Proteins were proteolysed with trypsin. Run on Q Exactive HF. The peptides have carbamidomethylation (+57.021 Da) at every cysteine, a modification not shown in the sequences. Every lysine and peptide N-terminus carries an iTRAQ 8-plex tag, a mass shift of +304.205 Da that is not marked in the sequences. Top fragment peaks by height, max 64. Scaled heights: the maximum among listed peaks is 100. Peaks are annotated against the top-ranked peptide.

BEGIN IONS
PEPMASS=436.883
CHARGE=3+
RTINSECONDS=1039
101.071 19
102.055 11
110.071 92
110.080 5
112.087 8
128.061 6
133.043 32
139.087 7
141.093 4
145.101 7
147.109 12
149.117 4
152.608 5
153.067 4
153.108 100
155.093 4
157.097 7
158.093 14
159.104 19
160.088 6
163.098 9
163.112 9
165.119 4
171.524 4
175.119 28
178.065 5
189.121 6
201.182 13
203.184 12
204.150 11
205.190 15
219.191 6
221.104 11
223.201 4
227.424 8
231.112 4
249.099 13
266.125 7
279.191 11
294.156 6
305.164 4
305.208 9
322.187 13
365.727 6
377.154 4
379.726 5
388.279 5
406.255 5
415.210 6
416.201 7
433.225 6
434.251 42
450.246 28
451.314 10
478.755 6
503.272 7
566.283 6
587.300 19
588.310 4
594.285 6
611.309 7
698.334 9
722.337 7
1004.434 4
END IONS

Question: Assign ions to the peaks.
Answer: 175.119 (y1), 322.187 (y2), 450.246 (y3), 587.300 (y4), 294.156 (y4²⁺), 434.251 (b1), 594.285 (b2), 722.337 (b3), 158.093 (y1-NH3), 305.164 (y2-NH3), 433.225 (y3-NH3), 698.334 (y5-NH3), 406.255 (a1), 566.283 (a2), 101.071 (immonium Q), 102.055 (immonium E), 110.071 (immonium H), 112.087 (immonium R-NH3), 133.043 (immonium C(cam))

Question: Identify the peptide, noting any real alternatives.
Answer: ECQHQFR [near certain]

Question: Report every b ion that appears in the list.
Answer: b1, b2 and b3.

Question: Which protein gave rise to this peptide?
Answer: Protein Wnt (A0A8C2R066), residues 222 to 228 (other genes whose proteins hold it: 17).

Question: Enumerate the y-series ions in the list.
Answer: y1, y2, y3 and y4.